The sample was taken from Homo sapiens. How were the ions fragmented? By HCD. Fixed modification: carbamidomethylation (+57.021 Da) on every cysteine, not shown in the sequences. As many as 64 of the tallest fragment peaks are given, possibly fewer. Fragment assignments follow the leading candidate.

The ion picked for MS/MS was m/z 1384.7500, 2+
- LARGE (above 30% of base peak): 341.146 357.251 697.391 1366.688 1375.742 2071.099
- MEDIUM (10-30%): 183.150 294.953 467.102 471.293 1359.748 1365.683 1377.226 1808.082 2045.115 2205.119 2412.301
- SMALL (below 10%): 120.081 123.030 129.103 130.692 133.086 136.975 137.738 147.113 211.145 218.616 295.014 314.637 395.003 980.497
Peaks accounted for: precursor-H2O++ = 1375.742; y3 = 357.251; y4 = 471.293; b20 = 2412.301; y1 = 147.113; y1-H2O = 129.103; imm F = 120.081
Proposed peptide: (ac)-LLTQAKPEFQVSWDWVTLLNLPK
Chance of being right: 50%
Other contenders: DVFSTTNRMTVLLITNDVLARGGFK [15%]; something unlisted [35%]